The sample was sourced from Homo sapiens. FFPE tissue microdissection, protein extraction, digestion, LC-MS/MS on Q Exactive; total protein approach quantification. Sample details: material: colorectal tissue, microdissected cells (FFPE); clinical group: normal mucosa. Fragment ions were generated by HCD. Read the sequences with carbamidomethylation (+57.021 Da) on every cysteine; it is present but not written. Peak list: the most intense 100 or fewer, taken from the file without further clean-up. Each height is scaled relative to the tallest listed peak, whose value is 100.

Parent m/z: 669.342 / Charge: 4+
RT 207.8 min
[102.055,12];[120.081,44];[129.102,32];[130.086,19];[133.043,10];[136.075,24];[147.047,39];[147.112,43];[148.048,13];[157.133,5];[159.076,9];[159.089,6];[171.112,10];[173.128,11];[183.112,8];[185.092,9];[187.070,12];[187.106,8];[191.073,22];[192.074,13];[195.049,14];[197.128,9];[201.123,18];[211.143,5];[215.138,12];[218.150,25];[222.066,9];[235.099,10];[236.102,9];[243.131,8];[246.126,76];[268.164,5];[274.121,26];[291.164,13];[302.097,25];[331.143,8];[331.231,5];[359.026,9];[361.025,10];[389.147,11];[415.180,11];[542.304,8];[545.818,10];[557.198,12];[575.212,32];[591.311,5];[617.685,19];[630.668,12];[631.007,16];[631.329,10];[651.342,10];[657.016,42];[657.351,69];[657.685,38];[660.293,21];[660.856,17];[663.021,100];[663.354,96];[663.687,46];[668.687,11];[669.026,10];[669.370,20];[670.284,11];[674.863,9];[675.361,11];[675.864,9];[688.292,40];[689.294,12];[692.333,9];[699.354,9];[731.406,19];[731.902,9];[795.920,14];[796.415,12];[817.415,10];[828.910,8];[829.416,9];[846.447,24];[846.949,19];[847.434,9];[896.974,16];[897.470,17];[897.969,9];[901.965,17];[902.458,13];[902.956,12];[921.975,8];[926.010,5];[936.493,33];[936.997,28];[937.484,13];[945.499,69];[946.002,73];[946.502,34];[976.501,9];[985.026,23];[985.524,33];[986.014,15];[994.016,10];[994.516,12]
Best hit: CLGEDLPPTTELEEGLRNGVYLAK [99%]
Modified residues: only the fixed ones | Chemical formula: C116H188N30O40S | Calculated monoisotopic mass: 2673.3320 Da | Taxon: Homo sapiens | Order taken from the database: C1-L2, E4-D5, G15-Y21
Marked peaks:
mz,ion
102.06,Imm-E
129.10,y1-H2O+
130.09,y1-NH3+
133.04,a1+
136.08,Imm-Y
147.11,y1+
159.08,int GE-CO
171.11,int LG
187.07,int GE
201.12,y2-NH3+
211.14,int LP
215.14,int EL-CO
218.15,y2+
243.13,int EL
246.13,a2+
274.12,b2+
302.10,int GED
331.14,b3+
331.23,y3+
415.18,int LGED
545.82,y10++
557.20,b5-H2O+
575.21,b5+
630.67,y17+++
631.01,y17+++ M+1
663.02,y18+++
663.35,y18+++ M+1
663.69,y18+++ M+2
674.86,y12++
675.36,y12++ M+1
675.86,y12++ M+2
688.29,b6+
689.29,b6+ M+1
731.41,y13++
731.90,y13++ M+1
795.92,y14++
796.42,y14++ M+1
846.45,y15++
846.95,y15++ M+1
896.97,y16++
897.47,y16++ M+1
897.97,y16++ M+2
936.49,y17-H2O++
937.00,y17-H2O++ M+1
945.50,y17++
946.00,y17++ M+1
946.50,y17++ M+2
985.03,y18-H2O++
985.52,y18-NH3++
994.02,y18++
994.52,y18++ M+1